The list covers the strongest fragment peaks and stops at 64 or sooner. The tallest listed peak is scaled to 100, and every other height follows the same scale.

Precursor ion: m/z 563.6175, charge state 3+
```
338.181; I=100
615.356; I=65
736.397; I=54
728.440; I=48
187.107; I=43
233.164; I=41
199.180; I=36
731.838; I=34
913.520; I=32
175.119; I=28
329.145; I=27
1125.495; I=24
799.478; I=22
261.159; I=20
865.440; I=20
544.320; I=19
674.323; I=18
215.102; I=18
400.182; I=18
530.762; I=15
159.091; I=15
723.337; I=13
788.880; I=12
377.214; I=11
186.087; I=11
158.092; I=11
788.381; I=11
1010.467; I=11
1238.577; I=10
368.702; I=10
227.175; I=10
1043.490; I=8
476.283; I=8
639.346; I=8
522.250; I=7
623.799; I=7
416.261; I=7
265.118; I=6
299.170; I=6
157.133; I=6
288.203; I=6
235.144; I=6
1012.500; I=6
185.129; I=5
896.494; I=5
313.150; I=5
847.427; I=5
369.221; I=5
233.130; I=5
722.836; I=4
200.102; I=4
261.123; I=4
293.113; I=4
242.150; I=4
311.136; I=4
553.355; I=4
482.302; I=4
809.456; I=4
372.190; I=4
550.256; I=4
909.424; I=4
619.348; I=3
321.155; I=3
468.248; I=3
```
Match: ILDTWPQERPDYR - almost certain
Elemental formula: C76H113N21O23
Calculated mass: 1687.8318 Da
Precursor error: -0.7 ppm
Backbone bonds with an ion: 8 of 12
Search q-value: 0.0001
Protein: 5'-nucleotidase SurE (surE, Q5LQ08)
Taxon: Ruegeria pomeroyi
Peak annotations:
y1-17	158.092
immonium W	159.091
y1	175.119
a2	199.180
b2	227.175
y2-17	321.155
y2	338.181
y8-17^2+	522.250
y8^2+	530.762
y4	550.256
y9^2+	623.799
y10^2+	674.323
y11-18^2+	722.836
int(PQERPD)	723.337
y11^2+	731.838
y12^2+	788.381
y12^2+ M+1	788.880
y8-17	1043.490
Probable co-eluting peptide: DVNALAQQLR (2+, m/z 564.31): b2 215.102, y2 288.203, b3 329.145, b4 400.182, y3 416.261, y4 544.320, y5 615.356, y6 728.440, y7 799.478, y8 913.520

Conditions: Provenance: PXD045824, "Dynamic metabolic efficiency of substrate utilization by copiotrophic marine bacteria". Species listed for the study: Alteromonas macleodii and Ruegeria pomeroyi DSS-3. The sample: strain: DSS-3; material: cells; medium: acetate. The digestion used trypsin. Mass spectrometer: Orbitrap Fusion.